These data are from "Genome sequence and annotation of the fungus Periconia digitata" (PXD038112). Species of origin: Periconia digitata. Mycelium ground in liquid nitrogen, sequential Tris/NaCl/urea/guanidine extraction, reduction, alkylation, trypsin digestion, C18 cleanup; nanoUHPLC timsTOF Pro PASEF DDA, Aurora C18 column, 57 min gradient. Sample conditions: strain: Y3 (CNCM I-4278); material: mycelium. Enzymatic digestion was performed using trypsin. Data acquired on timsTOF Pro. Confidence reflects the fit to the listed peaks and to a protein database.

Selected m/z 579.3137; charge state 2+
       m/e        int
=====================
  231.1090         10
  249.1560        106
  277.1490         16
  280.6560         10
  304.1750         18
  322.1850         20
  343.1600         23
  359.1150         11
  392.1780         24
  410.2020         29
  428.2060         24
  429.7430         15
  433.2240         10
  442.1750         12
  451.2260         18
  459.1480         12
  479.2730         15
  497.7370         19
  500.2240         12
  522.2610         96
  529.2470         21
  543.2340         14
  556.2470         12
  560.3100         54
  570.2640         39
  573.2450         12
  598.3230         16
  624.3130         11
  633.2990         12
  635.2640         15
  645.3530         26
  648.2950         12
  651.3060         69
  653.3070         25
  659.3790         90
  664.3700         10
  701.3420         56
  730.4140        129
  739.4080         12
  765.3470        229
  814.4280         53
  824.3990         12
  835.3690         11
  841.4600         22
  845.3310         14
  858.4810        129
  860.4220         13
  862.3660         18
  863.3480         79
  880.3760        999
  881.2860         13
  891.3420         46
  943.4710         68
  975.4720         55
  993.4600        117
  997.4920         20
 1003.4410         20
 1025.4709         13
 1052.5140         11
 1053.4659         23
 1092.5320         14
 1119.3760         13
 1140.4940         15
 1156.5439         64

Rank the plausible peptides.
* EAVQAVSNAIR | 99%

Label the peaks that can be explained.
560.3100 (y(5)+) | 280.6560 (y(5)++) | 659.3790 (y(6)+) | 730.4140 (y(7)+) | 858.4810 (y(8)+) | 429.7430 (y(8)++) | 479.2730 (y(9)++) | 428.2060 (b(4)+) | 598.3230 (b(6)+) | 841.4600 (y(8)-NH3+) | 410.2020 (b(4)-H2O+)

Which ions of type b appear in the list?
b4 and b6.